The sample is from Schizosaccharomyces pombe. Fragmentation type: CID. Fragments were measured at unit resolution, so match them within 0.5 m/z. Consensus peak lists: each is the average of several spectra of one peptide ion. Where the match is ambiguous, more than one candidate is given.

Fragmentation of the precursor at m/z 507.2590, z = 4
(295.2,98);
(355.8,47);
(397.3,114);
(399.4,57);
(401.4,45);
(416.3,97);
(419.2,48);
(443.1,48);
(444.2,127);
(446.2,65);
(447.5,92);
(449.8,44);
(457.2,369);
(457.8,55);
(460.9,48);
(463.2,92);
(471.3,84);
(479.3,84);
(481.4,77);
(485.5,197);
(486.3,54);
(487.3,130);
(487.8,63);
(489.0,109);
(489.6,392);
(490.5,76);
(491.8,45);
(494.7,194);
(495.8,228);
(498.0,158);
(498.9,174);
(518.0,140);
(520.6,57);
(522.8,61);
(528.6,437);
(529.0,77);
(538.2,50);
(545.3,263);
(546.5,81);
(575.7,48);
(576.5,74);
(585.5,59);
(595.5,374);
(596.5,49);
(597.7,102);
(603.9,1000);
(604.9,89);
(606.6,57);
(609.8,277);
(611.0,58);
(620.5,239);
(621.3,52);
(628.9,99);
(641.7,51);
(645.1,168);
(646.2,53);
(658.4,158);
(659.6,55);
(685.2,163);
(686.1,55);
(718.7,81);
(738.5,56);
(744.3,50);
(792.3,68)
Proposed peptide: AKEDFFVHQHEIEQLR
Confidence: firm
PTMs: none | Monoisotopic mass: 2025.0068 Da | Intensity explained: 35% | Protein match: Putative ATPase inhibitor, mitochondrial (inh1, O74523) | Species: Schizosaccharomyces pombe
Labelled peaks: {"y3": 416.3, "b4": 444.2, "b11+++": 457.2, "b8++": 487.8, "y12+++": 528.6, "y4": 545.3, "y9++": 595.5, "y14+++": 609.8, "b10++": 620.5, "y10++": 645.1, "y5": 658.4, "y5 M+1": 659.6, "b11++": 685.2, "y11++": 718.7}